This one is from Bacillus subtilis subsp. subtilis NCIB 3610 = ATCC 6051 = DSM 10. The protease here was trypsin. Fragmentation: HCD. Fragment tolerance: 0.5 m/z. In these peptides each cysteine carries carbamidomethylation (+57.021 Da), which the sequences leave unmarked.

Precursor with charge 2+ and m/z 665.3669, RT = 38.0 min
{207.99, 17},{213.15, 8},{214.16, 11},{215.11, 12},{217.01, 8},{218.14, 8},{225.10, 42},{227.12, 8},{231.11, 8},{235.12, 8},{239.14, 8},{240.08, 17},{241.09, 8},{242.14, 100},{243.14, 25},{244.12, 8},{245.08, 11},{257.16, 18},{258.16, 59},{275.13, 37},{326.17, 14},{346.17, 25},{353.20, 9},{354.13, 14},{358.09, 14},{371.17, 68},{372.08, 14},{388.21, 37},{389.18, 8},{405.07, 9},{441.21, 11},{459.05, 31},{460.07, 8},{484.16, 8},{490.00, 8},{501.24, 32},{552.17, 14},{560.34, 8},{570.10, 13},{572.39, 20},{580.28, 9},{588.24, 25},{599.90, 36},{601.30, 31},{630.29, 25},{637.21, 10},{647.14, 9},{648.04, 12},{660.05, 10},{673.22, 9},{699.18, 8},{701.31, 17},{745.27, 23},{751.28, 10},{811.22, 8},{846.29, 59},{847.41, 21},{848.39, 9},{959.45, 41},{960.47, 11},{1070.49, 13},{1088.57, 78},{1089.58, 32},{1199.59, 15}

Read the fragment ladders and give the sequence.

Precursor record: m/z 665.3669 | charge 2+ | neutral mass 1328.719 Da.

y ions in order from the C-terminus, measured from water plus a proton (19.018):
y2 275.13: +256.11 = possibly K/Q + K/Q
y3 388.21: +113.08 = L/I
y4 501.24: +113.03 = L/I
y5 630.29: +129.05 = E
y6 745.27: +114.98 = D
y7 846.29: +101.02 = T
y8 959.45: +113.16 = L/I
y9 1088.57: +129.12 = E
From the final y ion to the full peptide (MH+): 241.16 = a gap that may be K/Q + L/I (this step gives no order)

The b ions, taken from the N-terminus, build up from a proton (1.007):
b2 242.14: +241.13 = a gap that may be K/Q + L/I (this step gives no order)
b3 371.17: +129.03 = E

These singly charged ions give only part of the sequence: [gap 241.13]ELTDELL[gap 256.11]. Leu and Ile weigh the same, so both are written L.

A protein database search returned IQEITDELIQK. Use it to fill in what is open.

241.13 = IQ (calculated 241.143)
256.11 = QK (calculated 256.154)
Whole peptide: calculated 1328.719 Da, measured 1328.719.

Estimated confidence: 0.99
Matched peaks: 214.16 a2 | 225.10 b2-NH3 | 242.14 b2 | 257.16 y2-H2O | 275.13 y2 | 353.20 b3-H2O | 354.13 b3-NH3 | 371.17 b3 | 372.08 b3 M+1 | 388.21 y3 | 389.18 y3 M+1 | 501.24 y4 | 630.29 y5 | 745.27 y6 | 811.22 b7-H2O | 846.29 y7 | 847.41 y7 M+1 | 959.45 y8 | 960.47 y8 M+1 | 1070.49 y9-H2O | 1088.57 y9 | 1089.58 y9 M+1 | 1199.59 y10-NH3